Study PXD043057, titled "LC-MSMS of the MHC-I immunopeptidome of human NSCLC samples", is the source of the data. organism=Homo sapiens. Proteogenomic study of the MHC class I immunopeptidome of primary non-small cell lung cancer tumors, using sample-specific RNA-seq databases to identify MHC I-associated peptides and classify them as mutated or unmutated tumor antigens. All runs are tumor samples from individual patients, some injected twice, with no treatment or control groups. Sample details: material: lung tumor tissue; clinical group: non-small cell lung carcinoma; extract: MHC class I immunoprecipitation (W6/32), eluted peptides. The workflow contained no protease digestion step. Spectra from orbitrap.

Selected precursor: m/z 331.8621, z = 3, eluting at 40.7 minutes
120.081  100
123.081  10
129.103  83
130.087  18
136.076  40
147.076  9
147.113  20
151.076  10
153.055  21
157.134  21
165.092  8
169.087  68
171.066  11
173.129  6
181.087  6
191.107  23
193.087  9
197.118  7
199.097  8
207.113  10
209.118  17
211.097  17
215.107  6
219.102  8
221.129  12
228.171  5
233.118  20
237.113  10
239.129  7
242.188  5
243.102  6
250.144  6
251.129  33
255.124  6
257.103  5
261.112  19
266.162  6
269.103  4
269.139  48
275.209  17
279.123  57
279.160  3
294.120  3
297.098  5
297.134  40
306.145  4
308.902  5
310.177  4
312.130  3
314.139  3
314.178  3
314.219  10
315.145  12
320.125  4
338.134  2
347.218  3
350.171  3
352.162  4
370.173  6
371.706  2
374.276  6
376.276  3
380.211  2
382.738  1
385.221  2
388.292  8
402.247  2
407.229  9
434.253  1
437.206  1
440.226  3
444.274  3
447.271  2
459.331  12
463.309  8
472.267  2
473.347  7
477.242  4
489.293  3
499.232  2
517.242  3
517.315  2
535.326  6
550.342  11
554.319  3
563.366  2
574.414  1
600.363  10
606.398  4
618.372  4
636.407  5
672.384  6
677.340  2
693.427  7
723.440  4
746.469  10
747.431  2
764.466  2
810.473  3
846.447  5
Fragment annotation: {"120.081": "F immonium", "129.103": "y(1)-H2O", "147.113": "y(1)", "130.087": "y(1)-NH3", "275.209": "y(2)", "459.331": "y(4)", "388.292": "y(3)", "693.427": "y(6)", "370.173": "b(4)-H2O", "606.398": "y(5)", "517.242": "b(5)-H2O", "347.218": "y(6)++", "764.466": "y(7)", "382.738": "y(7)++"}
Best candidate: QTASFALKK
ID confidence: firm, 99%
Intensity explained: 26%
Protein: GTP-binding protein 1 (GTPBP1, O00178)
Species: Homo sapiens
Order not shown by the fragments: Q1-T2
Probable co-eluting peptide: ALSSYVVKK [z=3] - y(3) 374.276, y(4) 473.347, y(5) 636.407, y(6) 723.440, y(7) 810.473